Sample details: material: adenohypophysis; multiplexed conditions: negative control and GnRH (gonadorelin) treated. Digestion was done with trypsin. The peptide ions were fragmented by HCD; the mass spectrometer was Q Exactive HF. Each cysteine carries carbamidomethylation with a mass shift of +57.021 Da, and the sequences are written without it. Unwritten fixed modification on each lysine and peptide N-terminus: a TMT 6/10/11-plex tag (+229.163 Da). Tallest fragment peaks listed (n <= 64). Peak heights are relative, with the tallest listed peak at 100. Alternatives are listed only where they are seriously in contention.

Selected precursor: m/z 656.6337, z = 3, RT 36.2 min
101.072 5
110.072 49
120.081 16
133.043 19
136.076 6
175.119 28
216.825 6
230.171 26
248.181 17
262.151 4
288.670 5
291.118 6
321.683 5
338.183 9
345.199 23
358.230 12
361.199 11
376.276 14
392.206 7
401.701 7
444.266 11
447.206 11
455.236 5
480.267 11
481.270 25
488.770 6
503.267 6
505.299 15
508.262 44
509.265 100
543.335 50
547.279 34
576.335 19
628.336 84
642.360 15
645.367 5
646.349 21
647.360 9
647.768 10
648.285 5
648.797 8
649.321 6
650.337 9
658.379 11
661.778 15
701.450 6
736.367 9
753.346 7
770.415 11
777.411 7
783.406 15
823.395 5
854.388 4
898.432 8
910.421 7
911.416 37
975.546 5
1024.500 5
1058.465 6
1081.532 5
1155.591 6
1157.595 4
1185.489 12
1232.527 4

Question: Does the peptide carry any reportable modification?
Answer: None to report.

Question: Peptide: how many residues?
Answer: 13 amino acid residues.

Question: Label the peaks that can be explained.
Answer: 101.07 is Q immonium, 110.07 is H immonium, 120.08 is F immonium, 133.04 is C(cam) immonium, 175.12 is y1, 230.17 is cleaved tag, 358.23 is b1, 361.20 is y2, 392.21 is y5²⁺, 505.30 is b2, 547.28 is y3, 576.34 is b3, 628.34 is y4-H2O, 646.35 is y4, 661.78 is b9²⁺, 736.37 is b4, 783.41 is y5, 823.40 is b5, 898.43 is y6, 1058.47 is y7, 1185.49 is b8, 1232.53 is y9

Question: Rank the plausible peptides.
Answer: QFACSSCDHVWWR
Probability: 99%